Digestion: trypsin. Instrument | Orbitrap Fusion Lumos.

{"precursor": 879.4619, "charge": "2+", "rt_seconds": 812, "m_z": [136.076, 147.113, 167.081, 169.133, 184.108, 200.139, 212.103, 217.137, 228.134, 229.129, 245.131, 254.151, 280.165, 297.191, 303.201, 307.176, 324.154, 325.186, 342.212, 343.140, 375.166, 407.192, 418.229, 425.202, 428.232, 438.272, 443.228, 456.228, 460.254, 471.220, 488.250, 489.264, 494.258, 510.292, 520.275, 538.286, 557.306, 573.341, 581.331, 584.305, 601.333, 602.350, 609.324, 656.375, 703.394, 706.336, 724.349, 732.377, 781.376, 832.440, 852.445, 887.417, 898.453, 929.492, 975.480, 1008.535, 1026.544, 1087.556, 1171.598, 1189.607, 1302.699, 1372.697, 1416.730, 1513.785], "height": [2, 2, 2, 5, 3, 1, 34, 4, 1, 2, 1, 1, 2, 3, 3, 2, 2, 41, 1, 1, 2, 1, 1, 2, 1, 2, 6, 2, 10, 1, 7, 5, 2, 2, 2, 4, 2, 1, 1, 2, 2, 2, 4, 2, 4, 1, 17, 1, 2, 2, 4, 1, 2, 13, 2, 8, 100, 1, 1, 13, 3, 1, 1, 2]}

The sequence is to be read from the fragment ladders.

Taking the precursor at m/z 879.4619 with its charge of 2+, we get a neutral mass of 1756.909 Da.

y series, C-terminal residue first, counted from water plus a proton (19.018):
y1 147.113: +128.095 = K
y ion 303.201: +156.088 = a gap, perhaps R, or G + V
y ion 418.229: +115.028 = D
y ion 489.264: +71.035 = A
y ion 602.350: +113.086 = L/I
y ion 703.394: +101.044 = T
y ion 832.440: +129.046 = E
y ion 929.492: +97.052 = P
y ion 1026.544: +97.052 = P
y ion 1189.607: +163.063 = Y
y ion 1302.699: +113.092 = L/I
y ion 1416.730: +114.031 = N
y ion 1513.785: +97.055 = P
Whole peptide (MH+) minus the last y ion: 244.13 = a gap, perhaps F + P, or L/I + M

The b ions, taken from the N-terminus, build up from a proton (1.007):
b2 245.131: +244.124 = a gap, perhaps F + P, or L/I + M
b4 456.228: +211.097 = a gap, perhaps N + P
b6 732.377: +276.149 = a gap, perhaps L/I + Y

That gives <244.124>PNLYPPETLAD<156.088>K; these steps do not settle the rest. Any L could be I.

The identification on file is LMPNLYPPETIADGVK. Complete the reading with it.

LM weighs 244.125, for the gap of 244.124.
GV weighs 156.090, for the gap of 156.088.
The peptide's calculated mass is 1756.907 Da.

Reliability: confident, 99%
Matched peaks: 1026.544 -> y10 | 325.186 -> internal PNL | 212.103 -> internal PN | 1189.607 -> y11 | 929.492 -> y9 | 1008.535 -> y10-H2O | 488.250 -> internal PNLY | 489.264 -> y5 | 703.394 -> y7 | 538.286 -> internal PPETI | 217.137 -> a2 | 609.324 -> internal PPETIA | 1302.699 -> y12 | 303.201 -> y3 | 184.108 -> internal PN-CO | 1513.785 -> y14 | 456.228 -> b4 | 425.202 -> internal PPET | 324.154 -> internal PPE | 832.440 -> y8 | 136.076 -> imm(Y) | 602.350 -> y6 | 147.113 -> y1 | 418.229 -> y4 | 428.232 -> a4 | 245.131 -> b2 | 732.377 -> b6 | 1171.598 -> y11-H2O | 1416.730 -> y13 | 343.140 -> internal MPN | 228.134 -> internal NL | 200.139 -> internal NL-CO